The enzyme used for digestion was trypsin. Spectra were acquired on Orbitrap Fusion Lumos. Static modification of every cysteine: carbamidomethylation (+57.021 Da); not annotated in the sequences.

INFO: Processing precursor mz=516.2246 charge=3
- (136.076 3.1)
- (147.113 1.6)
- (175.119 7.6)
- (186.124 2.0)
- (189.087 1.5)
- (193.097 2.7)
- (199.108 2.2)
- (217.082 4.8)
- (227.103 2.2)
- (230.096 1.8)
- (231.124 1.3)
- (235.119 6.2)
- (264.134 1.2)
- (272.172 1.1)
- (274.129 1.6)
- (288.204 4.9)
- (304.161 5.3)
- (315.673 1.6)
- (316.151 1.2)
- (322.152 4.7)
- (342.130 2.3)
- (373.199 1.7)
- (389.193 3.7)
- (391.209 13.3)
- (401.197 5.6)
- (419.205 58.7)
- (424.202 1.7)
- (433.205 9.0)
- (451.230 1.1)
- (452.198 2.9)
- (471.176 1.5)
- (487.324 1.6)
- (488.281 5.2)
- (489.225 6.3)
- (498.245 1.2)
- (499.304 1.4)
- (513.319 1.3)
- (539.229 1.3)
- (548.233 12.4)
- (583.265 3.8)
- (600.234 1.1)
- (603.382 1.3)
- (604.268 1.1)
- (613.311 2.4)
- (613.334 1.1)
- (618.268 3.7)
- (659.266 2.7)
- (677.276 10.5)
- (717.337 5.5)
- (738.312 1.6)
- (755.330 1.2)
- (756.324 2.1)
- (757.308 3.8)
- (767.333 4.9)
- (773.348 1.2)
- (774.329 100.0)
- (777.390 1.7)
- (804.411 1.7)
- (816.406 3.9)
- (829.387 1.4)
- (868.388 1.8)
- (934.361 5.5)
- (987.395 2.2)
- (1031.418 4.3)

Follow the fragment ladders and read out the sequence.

For precursor m/z 516.2246 and charge 3+: neutral mass 1545.652 Da.

y ions, from the C-terminus, starting at water plus a proton (19.018):
y1 175.119: +156.101 = R
y2 304.161: +129.042 = E
y3 433.205: +129.044 = E
y4 548.233: +115.028 = D
y5 677.276: +129.043 = E
y6 774.329: +97.053 = P
y7 934.361: +160.032 = C(+57.02)
y8 1031.418: +97.057 = P
Last y ion to whole peptide (MH+): 515.24 = unidentified residues

Start at 1.007 (a proton) and follow the b series from the N-terminus:
b2 235.119: +234.112 = a mass that would fit A + Y, or F + S, or H + P
b3 322.152: +87.033 = S
b4 419.205: +97.053 = P
b6 613.311: +194.106 = possibly P + P
b7 773.348: +160.037 = C(+57.02)

Given the precursor mass, the b ion at 419.205 and the y ion at 1031.418 break bonds that are 97.04 apart: P

What the steps support is (234.112 Da)SPPPCPEDEER; they leave the rest open.

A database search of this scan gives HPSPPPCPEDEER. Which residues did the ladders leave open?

HP accounts for the 234.112 gap (calc. 234.112).
Calculated mass 1545.652 Da; observed 1545.652 Da.

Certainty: 99%
Annotated peaks:
* 175.12 = y1
* 199.11 = internal-PE-28
* 227.10 = internal-PE
* 235.12 = b2
* 304.16 = y2
* 322.15 = b3
* 342.13 = internal-PED
* 391.21 = a4
* 401.20 = b4-18
* 419.21 = b4
* 433.21 = y3
* 452.20 = internal-PPPC
* 471.18 = internal-PEDE
* 498.25 = b5-18
* 548.23 = y4
* 613.31 = b6
* 659.27 = y5-18
* 677.28 = y5
* 755.33 = b7-18
* 756.32 = y6-18
* 757.31 = y6-17
* 773.35 = b7
* 774.33 = y6
* 934.36 = y7
* 1031.42 = y8